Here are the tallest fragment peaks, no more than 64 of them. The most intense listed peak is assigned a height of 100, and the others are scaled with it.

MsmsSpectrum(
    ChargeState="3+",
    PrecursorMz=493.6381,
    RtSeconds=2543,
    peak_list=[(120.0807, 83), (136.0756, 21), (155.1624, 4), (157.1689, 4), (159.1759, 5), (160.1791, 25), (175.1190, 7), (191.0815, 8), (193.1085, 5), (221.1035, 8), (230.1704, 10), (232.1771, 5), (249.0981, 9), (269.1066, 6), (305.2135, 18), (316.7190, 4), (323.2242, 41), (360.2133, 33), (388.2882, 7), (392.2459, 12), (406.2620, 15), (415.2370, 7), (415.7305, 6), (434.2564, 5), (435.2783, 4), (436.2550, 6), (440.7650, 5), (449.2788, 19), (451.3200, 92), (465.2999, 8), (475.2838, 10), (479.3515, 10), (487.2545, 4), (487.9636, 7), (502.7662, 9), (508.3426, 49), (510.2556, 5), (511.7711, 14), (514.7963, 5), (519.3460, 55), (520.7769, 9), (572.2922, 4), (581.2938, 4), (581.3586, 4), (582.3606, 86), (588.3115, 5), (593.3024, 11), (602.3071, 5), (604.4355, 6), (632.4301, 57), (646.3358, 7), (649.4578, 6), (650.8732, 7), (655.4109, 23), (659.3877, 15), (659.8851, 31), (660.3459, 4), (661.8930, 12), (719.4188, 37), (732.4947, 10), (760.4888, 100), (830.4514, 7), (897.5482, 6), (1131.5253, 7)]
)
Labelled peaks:
y(1) +K(tmtpro): 451.3200
y(2) +M: 582.3606
y(3) +H: 719.4188
y(3)^2+: 360.2133
b(1) +(tmtpro)-T: 406.2620
b(2) +L: 519.3460
b(3) +L: 632.4301
b(4) +Q: 760.4888
b(5) +H: 897.5482
b(5)^2+: 449.2788
b(6)^2+ +M: 514.7963
y(4)-NH3: 830.4514
y(4)-NH3^2+: 415.7305
b(5)-NH3^2+: 440.7650
a(3): 604.4355
a(4): 732.4947
precursor-NH3^3+: 487.9636
HM internal: 269.1066
cleaved tag: 305.2135
Top candidate: (tmtpro)-TLLQHMK(tmtpro)
Estimated confidence: confident, 99%
Not ruled out: none in contention
Modifications: a TMTpro tag on the N-terminus and a TMTpro tag on K7
Error: -0.8 ppm
Bond coverage: 6 of 6
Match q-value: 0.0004
Protein's organism: Mus musculus
Cleavage: one end was not made by the enzyme

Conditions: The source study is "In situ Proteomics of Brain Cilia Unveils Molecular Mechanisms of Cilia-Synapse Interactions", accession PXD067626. In terms of species, the sample is from Mus musculus. Sample conditions: extract: streptavidin-enriched biotinylated proteins; fraction: fraction 10. Digestion enzyme: trypsin. Tandem mass spectra were obtained by HCD.